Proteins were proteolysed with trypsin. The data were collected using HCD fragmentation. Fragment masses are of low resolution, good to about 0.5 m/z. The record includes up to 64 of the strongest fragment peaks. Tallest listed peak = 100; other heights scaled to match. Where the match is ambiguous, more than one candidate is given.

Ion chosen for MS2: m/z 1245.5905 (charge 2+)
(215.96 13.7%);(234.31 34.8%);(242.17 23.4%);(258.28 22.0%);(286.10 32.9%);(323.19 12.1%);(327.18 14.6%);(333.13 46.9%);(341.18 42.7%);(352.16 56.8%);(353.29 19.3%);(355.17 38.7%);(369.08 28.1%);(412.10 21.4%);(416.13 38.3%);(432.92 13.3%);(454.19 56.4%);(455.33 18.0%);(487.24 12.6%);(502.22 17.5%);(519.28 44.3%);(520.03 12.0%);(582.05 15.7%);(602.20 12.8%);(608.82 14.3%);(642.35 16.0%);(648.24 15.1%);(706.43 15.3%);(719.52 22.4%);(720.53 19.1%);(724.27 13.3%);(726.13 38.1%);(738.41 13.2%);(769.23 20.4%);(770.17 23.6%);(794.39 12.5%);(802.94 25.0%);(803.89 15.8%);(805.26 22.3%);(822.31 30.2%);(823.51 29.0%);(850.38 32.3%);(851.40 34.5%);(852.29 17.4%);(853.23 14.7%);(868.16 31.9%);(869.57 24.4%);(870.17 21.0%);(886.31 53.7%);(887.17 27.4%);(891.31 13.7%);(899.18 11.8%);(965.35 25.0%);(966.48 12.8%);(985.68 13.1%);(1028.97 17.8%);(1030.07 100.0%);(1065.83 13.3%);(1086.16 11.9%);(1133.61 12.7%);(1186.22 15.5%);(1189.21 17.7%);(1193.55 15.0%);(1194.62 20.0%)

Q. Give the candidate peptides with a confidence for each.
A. GGNGM[Oxidation]PSGLVPADKLDDMAEWVSK, 99%

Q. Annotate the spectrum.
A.
| m/z | ion |
|---|---|
| 234.31 | y2 |
| 286.10 | b4 |
| 333.13 | y3 |
| 416.13 | b5-NH3 |
| 432.92 | b5 |
| 502.22 | a6 or y4-NH3 |
| 519.28 | y4 |
| 648.24 | y5 |
| 719.52 | y6 |
| 769.23 | b9-H2O |
| 770.17 | b9-NH3 |
| 802.94 | y14^2 |
| 850.38 | y7 |
| 886.31 | b10 |
| 887.17 | b10 iso1 |
| 965.35 | y8 or b11-H2O |
| 1193.55 | y10 |

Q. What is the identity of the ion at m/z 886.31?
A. The annotation at m/z 886.31 is b10, which stands for the first 10 residues (GGNGMPSGLV), charge 1+.